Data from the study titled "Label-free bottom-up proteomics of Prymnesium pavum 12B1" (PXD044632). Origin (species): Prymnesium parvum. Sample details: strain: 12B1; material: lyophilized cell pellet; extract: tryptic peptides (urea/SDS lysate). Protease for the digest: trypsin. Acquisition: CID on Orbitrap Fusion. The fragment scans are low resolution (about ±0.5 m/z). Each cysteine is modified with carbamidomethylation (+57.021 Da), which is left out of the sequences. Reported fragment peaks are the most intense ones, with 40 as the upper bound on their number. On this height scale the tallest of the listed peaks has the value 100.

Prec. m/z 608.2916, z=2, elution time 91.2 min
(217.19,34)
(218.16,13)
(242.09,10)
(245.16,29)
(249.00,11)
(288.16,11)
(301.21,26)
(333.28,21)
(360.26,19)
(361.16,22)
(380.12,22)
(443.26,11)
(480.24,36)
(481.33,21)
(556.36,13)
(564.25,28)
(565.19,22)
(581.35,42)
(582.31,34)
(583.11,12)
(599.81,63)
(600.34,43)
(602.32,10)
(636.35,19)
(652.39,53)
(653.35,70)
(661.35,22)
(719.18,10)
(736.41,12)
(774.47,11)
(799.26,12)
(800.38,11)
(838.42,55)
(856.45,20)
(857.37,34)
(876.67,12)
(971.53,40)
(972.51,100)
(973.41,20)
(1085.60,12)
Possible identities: {"MLDGFATFTGR": "near certain"}
Mods: none; Formula: C54H82N14O16S; Error: -5.5 ppm; Share of listed intensity explained: 31%; Species: Prymnesium parvum; Observed mass: 1214.569 Da; Stretches of unproven order: M1-L2, G4-F5, T9-R11
Peak identities:
(217.19,34) <a2>
(218.16,13) <?>
(242.09,10) <?>
(245.16,29) <b2>
(249.00,11) <?>
(288.16,11) <?>
(301.21,26) <?>
(333.28,21) <y3>
(360.26,19) <b3>
(361.16,22) <?>
(380.12,22) <?>
(443.26,11) <?>
(480.24,36) <y4>
(481.33,21) <?>
(556.36,13) <?>
(564.25,28) <b5>
(565.19,22) <?>
(581.35,42) <y5>
(582.31,34) <?>
(583.11,12) <?>
(599.81,63) <?>
(600.34,43) <?>
(602.32,10) <?>
(636.35,19) <?>
(652.39,53) <y6>
(653.35,70) <?>
(661.35,22) <?>
(719.18,10) <?>
(736.41,12) <b7>
(774.47,11) <?>
(799.26,12) <?>
(800.38,11) <?>
(838.42,55) <?>
(856.45,20) <y8>
(857.37,34) <?>
(876.67,12) <?>
(971.53,40) <y9>
(972.51,100) <?>
(973.41,20) <?>
(1085.60,12) <?>